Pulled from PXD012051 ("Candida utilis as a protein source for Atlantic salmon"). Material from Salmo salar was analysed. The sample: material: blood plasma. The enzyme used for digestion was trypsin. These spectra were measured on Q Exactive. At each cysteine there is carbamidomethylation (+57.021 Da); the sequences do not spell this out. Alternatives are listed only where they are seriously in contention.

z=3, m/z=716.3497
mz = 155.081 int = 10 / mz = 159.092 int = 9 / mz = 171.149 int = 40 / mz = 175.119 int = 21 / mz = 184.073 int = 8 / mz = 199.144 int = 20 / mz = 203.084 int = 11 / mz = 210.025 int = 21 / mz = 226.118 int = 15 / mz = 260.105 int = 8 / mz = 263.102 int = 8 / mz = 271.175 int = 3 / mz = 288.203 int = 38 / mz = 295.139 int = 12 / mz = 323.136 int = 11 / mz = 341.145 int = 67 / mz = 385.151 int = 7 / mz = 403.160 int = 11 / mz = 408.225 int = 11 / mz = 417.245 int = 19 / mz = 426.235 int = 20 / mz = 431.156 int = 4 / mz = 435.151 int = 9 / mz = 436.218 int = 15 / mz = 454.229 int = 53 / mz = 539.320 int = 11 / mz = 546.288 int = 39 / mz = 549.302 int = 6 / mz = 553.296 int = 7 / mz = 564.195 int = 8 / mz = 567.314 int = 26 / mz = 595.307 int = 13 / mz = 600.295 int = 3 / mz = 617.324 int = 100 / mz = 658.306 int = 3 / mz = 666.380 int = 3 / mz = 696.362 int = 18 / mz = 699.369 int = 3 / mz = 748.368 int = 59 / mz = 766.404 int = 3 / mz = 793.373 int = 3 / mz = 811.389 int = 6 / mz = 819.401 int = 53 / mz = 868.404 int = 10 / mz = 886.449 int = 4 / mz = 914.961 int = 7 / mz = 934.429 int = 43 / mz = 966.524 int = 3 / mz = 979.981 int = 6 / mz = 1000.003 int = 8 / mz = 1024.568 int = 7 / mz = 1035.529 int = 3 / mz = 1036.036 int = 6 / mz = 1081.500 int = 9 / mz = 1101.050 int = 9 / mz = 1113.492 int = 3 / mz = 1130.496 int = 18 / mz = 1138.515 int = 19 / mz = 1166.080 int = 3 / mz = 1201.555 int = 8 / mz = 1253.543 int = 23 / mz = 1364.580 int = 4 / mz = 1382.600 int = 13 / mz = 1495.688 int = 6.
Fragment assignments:
155.081: int(PG)
171.149: a2
175.119: y1
199.144: b2
203.084: int(AM)
226.118: int(PGA)
263.102: int(FD)
271.175: y2-NH3
288.203: y2
341.145: int(PGAD)
417.245: y3
435.151: int(N(+0.98)GFD)
454.229: int(PGADL)
546.288: y4
567.314: int(PGADLI)
600.295: y5-NH3
617.324: y5
748.368: y6
819.401: y7
934.429: y8
1081.500: y9
1138.515: y10
1253.543: y11
1364.580: y12-H2O
Possible sequences: {"VVPGADLIEN(+0.98)GFDAMAEELR": 0.99}
PTMs: deamidation on N10
Elemental formula: C93H147N23O33S
Calculated monoisotopic mass: 2146.0252 Da
Error: +0.9 ppm
Intensity explained: 67%
Source protein: Complement component C6 (CO6, C0H9G0)
Location: 186-205
Protein's organism: Salmo salar
Order not shown by the fragments: P3-E9